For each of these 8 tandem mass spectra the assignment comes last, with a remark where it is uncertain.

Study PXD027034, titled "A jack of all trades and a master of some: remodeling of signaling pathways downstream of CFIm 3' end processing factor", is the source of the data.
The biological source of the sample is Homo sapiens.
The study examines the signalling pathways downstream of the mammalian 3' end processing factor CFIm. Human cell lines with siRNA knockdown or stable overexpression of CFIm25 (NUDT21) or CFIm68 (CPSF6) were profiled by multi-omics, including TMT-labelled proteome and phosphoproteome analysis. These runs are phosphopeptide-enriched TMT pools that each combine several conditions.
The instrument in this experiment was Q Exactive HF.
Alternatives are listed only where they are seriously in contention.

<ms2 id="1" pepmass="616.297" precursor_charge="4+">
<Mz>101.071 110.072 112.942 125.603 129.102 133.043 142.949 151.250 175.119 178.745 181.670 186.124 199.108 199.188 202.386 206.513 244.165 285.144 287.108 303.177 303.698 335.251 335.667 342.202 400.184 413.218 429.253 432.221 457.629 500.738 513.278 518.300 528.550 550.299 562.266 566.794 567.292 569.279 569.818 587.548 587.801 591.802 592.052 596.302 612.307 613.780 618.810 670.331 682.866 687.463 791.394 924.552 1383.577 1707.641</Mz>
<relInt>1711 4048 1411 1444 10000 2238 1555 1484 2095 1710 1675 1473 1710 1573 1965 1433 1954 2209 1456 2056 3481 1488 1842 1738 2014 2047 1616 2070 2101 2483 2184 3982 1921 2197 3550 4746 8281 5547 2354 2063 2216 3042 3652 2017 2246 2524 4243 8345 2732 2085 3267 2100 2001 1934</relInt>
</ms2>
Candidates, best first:
#1 IRSTRS(+79.97)VENLPEC(+57.02)GITHEQR (0.45)
#2 IRS(+79.97)TRSVENLPEC(+57.02)GITHEQR (0.25)
#3 IRST(+79.97)RSVENLPEC(+57.02)GITHEQR (0.25)
These differ only in where the modification sits.
Fragment ions (first sequence):
670.331	y_5+
569.279	y_4+
618.810	b_10++
110.072	imm(H)
592.052	prec-H3PO4++++ M+1
562.266	b_9++
791.394	b_14-H3PO4++
591.802	prec-H3PO4++++
682.866	b_12-H3PO4++
613.780	y_10++
500.738	y_8++
569.818	b_10-H3PO4++
133.043	imm(C(cam))
285.144	y_4++
513.278	b_9-H3PO4++
175.119	y_1+
432.221	y_3+
303.177	y_2+
335.667	y_5++
342.202	b_6-H3PO4++
101.071	imm(Q)

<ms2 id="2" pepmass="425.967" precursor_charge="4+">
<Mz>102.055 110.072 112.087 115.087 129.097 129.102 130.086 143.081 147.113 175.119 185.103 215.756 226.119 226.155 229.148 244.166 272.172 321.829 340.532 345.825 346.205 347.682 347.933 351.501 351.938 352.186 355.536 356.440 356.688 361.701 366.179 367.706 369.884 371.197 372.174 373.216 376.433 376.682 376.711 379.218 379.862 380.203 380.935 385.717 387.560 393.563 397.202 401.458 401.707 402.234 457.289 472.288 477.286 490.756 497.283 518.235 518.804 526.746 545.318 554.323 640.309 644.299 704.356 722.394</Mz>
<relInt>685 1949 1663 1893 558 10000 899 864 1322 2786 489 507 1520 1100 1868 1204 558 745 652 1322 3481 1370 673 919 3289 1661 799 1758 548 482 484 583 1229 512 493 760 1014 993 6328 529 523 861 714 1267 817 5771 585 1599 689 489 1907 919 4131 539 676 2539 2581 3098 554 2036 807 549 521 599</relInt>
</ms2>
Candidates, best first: not identified

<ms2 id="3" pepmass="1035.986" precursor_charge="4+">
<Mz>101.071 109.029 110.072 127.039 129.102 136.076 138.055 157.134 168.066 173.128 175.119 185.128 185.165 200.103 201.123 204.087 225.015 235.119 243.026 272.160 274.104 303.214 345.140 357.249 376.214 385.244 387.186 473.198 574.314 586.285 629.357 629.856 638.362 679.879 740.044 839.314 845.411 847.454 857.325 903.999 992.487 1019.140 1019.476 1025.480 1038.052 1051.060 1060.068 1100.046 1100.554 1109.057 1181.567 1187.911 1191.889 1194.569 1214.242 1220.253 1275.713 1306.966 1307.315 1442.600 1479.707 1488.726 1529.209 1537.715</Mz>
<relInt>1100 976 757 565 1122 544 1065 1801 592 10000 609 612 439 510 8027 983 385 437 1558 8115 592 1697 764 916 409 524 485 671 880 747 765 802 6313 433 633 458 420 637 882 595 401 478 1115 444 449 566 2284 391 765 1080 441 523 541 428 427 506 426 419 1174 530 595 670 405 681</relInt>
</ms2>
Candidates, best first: unidentified

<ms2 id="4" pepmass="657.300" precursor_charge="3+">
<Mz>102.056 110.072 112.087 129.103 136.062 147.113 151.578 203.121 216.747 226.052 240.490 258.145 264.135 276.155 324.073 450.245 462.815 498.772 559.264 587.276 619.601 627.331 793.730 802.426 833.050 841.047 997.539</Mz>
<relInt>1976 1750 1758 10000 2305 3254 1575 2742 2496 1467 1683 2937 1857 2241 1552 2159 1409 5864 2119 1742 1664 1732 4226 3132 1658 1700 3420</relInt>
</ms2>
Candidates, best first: no reliable match

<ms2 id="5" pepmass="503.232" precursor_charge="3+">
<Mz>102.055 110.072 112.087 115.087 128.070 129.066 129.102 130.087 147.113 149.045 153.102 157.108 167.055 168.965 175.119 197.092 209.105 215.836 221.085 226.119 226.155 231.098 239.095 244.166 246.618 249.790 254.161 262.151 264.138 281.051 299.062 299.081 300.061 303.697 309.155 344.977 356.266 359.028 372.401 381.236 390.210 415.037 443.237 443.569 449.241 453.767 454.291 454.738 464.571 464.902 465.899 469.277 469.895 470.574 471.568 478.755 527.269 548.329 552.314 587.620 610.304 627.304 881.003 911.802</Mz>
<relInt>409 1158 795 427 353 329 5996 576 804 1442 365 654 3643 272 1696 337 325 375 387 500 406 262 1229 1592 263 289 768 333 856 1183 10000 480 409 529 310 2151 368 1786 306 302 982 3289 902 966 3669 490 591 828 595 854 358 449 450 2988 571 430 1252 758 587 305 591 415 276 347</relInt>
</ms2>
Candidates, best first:
#1 RPPSKT(+79.97)SM(+15.99)HQSR (0.50)
#2 RPPSKTS(+79.97)M(+15.99)HQSR (0.25)
#3 RPPS(+79.97)KTSM(+15.99)HQSR (0.20)
These differ only in where the modification sits.
Fragment ions (first sequence):
470.574	prec-H3PO4+++
175.119	y_1+
527.269	y_4+
110.072	imm(H)
390.210	y_3+
264.138	y_4++
112.087	imm(R-NH3)
254.161	b_2+
548.329	b_5-H2O+
157.108	y_1-H2O+
610.304	y_5-CH4SO+
627.304	y_11-H3PO4++
262.151	y_2+

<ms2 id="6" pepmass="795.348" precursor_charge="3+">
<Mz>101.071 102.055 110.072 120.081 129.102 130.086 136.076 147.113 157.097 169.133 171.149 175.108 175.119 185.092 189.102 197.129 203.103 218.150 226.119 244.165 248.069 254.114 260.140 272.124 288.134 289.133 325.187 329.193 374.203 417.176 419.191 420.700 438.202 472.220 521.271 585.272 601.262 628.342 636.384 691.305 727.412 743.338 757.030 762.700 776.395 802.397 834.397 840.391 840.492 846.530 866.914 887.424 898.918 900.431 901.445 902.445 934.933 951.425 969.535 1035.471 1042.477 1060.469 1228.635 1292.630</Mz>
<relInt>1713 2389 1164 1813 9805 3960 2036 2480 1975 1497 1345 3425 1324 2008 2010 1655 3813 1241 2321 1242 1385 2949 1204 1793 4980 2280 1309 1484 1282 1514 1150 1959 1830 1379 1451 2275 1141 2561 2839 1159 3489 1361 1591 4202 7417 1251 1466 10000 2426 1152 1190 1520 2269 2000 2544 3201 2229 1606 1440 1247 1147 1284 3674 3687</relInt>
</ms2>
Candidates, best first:
#1 TTS(+79.97)FAESC(+57.02)KPVQQPSAFGSM(+15.99)K (0.90)
Intensity explained: 53%
Backbone bonds with an ion: 9 of 20
Fragment ions:
840.391	y_8+
129.102	y_1-H2O+
776.395	y_8-CH4SO+
130.086	y_1-NH3+
203.103	b_2+
1292.630	y_12+
1228.635	y_12-CH4SO+
175.108	a_2+
147.113	y_1+
102.055	imm(E)
585.272	y_5+
898.918	y_16++
185.092	b_2-H2O+
420.700	y_8++
438.202	y_4+
120.081	imm(F)
272.124	b_3-H3PO4+
101.071	imm(Q)
951.425	y_9-NH3+
834.397	y_15++
521.271	y_5-CH4SO+
743.338	y_7+
325.187	internal PVQ
374.203	y_4-CH4SO+
802.397	y_15-CH4SO++
866.914	y_16-CH4SO++
419.191	b_4-H3PO4+
1042.477	y_19-H3PO4++

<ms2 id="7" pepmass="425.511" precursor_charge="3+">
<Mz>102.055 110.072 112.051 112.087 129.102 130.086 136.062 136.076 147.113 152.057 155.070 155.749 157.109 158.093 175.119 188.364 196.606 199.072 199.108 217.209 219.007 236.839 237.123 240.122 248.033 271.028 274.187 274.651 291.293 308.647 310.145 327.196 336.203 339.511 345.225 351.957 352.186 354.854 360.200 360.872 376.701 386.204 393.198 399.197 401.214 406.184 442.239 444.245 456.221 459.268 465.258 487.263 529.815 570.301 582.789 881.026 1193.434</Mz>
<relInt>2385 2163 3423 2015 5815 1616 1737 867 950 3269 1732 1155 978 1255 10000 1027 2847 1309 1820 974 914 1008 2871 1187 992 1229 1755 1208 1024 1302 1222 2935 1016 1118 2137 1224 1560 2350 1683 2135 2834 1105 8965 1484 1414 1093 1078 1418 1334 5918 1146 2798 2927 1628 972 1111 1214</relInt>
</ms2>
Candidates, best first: unidentified

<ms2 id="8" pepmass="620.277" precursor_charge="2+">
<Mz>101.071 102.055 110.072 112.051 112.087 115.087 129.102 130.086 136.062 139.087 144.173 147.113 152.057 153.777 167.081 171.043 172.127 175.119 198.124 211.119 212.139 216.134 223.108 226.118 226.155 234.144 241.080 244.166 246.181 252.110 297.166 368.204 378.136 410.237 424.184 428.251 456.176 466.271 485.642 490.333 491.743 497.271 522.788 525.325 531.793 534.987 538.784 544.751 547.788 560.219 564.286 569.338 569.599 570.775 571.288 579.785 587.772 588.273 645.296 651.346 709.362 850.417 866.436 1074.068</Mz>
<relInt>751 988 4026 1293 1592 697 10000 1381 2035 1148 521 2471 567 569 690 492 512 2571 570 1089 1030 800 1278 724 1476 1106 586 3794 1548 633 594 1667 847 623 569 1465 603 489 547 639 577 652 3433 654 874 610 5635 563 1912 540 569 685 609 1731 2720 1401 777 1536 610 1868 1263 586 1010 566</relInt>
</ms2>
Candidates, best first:
#1 KM(+15.99)SQPGS(+79.97)PSPK (0.95)
Intensity explained: 36%
Backbone bonds with an ion: 5 of 10
Fragment ions:
129.102	y_1-H2O+
244.166	y_2+
571.288	prec-H3PO4++
147.113	y_1+
651.346	y_7-H3PO4+
588.273	b_5+
226.155	y_2-H2O+
428.251	y_4+
130.086	y_1-NH3+
212.139	b_2-CH4SO+
866.436	y_9-H3PO4+
101.071	imm(Q)
497.271	y_5-H3PO4+
410.237	y_4-H2O+
645.296	b_6+